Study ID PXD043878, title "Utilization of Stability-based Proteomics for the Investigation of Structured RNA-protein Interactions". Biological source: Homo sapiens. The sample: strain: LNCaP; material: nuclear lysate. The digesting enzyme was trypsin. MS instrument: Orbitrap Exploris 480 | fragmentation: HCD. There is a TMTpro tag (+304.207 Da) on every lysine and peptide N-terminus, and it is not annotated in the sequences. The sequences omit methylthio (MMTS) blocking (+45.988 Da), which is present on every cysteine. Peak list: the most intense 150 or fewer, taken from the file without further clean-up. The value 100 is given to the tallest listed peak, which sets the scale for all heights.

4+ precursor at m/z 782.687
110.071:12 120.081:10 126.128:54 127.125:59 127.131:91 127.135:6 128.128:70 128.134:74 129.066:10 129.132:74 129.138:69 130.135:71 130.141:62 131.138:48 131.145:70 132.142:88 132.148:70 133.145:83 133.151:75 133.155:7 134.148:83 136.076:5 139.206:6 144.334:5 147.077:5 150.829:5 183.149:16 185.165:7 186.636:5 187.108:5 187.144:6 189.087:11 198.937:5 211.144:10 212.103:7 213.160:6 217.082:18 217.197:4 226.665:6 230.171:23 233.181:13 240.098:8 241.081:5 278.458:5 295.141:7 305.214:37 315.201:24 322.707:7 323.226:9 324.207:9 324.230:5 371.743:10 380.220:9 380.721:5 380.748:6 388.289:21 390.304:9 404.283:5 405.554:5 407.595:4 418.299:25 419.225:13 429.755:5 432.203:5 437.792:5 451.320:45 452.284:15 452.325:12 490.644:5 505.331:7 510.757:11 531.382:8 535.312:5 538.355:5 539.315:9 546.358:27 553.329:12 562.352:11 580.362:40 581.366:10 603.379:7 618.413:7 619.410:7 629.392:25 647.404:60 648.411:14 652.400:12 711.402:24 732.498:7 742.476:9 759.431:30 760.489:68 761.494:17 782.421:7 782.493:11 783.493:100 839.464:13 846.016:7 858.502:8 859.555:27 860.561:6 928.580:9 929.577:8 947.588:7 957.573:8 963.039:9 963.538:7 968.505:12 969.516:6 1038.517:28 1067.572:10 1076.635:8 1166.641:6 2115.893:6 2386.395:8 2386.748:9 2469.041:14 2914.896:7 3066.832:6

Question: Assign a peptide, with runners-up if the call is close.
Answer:
  LQTLVSEQPNKDVVEQMEK	firm, 99%

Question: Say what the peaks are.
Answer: 126.128 [tag reporter], 127.125 [tag reporter], 127.131 [tag reporter], 127.135 [tag reporter], 128.128 [tag reporter], 128.134 [tag reporter], 129.132 [tag reporter], 129.138 [tag reporter], 130.135 [tag reporter], 130.141 [tag reporter], 131.138 [tag reporter], 131.145 [tag reporter], 132.142 [tag reporter], 132.148 [tag reporter], 133.145 [tag reporter], 133.151 [tag reporter], 133.155 [tag reporter], 134.148 [tag reporter], 185.165 [int(LV-CO)], 187.108 [int(VS)], 189.087 [int(SE-CO)], 212.103 [int(PN)], 213.160 [int(LV)], 217.082 [int(SE)], 305.214 [intact tag], 390.304 [a1], 418.299 [b1], 451.320 [y1], 452.325 [y1 isotope], 546.358 [b2], 562.352 [y2-H2O], 580.362 [y2], 581.366 [y2 isotope], 629.392 [b3-H2O], 647.404 [b3], 648.411 [b3 isotope], 711.402 [y3], 732.498 [a4], 742.476 [b4-H2O], 759.431 [int(PNKD)], 760.489 [b4], 761.494 [b4 isotope], 839.464 [y4], 858.502 [int(PNKDV)], 859.555 [b5], 860.561 [b5 isotope], 928.580 [b6-H2O], 929.577 [b6-H2O isotope], 957.573 [int(PNKDVV)], 963.039 [y11^2], 963.538 [y11^2 isotope], 968.505 [y5], 969.516 [y5 isotope], 1067.572 [y6], 1166.641 [y7]

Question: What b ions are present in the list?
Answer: b1, b2, b3, b4 and b5.

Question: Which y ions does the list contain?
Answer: y1, y2, y3, y4, y5, y6, y7 and y11.